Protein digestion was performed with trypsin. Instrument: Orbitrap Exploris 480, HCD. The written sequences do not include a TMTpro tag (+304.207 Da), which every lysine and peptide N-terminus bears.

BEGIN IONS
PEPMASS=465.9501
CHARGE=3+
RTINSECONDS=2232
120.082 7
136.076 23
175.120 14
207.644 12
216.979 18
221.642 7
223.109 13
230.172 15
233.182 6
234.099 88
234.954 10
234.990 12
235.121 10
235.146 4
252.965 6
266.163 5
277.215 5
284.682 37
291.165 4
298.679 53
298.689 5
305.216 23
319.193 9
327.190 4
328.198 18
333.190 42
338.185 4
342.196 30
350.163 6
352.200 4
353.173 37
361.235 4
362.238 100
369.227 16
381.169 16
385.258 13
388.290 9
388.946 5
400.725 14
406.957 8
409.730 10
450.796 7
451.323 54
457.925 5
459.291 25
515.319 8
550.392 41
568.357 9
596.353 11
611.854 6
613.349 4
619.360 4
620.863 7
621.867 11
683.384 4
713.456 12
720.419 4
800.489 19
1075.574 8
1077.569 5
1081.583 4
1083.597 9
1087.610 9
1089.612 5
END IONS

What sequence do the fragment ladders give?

Neutral mass 1394.828 Da (precursor m/z 465.9501, 3+).

y series | from C-terminus | start H2O + H+ (19.018):
y1 451.323: +432.305 = K(+304.21)
y2 550.392: +99.069 = V
y3 713.456: +163.064 = Y
y4 800.489: +87.033 = S
MH+ exceeds the last y ion by 595.35, corresponding to a gap consistent with Q + Y, after taking off the terminal +304.21

b ladder from the N-terminus, baseline proton = 1.007:
b1 362.238: +361.231 = G with the terminal +304.21
b2 459.291: +97.053 = P
b3 596.353: +137.062 = H
b4 683.384: +87.031 = S
Mass difference, last b ion to MH+ minus H2O: 694.44 = an unassigned stretch

It matches GPHSYVK, which is 1394.817 Da by calculation.

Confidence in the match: confident
Peak identities: 136.08 is Imm-Y | 235.12 is internal PH | 298.68 is b3 2+ | 305.22 is cleaved tag | 333.19 is b4-H2O 2+ | 342.20 is b4 2+ | 362.24 is b1 | 451.32 is y1 | 459.29 is b2 | 550.39 is y2 | 568.36 is a3 | 596.35 is b3 | 683.38 is b4 | 713.46 is y3 | 800.49 is y4